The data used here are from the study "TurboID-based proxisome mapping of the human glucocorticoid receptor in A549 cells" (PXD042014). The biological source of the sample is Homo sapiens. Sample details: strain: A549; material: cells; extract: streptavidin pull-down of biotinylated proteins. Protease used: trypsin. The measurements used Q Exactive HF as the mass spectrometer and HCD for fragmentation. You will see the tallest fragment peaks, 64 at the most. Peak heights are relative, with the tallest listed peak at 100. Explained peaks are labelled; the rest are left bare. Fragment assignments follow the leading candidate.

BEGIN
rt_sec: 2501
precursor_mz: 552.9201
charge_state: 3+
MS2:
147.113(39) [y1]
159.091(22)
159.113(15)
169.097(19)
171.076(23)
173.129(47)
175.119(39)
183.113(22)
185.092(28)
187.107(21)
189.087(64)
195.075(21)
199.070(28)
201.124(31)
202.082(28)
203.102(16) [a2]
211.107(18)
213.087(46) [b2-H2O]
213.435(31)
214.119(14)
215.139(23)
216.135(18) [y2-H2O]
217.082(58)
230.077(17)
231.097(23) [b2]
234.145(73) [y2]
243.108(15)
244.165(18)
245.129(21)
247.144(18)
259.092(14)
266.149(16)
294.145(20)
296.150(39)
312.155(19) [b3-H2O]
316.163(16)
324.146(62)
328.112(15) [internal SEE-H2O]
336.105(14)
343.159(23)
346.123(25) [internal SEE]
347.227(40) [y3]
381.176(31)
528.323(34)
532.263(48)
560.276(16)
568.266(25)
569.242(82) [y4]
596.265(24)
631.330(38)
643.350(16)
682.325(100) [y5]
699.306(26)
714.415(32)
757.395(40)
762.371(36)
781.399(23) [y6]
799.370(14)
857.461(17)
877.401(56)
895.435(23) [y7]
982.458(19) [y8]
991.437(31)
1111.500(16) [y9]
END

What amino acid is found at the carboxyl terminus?
Lysine (K).

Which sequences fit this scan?
ETVSEESNVLC[Cysteinyl]LSK
Posterior probability: 90%

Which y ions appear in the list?
y1, y2, y3, y4, y5, y6, y7, y8 and y9.

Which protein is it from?
Elongation factor 2 (EEF2, P13639), residues 581 to 594.

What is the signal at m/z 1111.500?
Ion: y9. m/z: 1111.500. Corresponds to the last 9 residues (ESNVLCLSK), charge 1+.

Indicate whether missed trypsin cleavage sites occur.
Zero.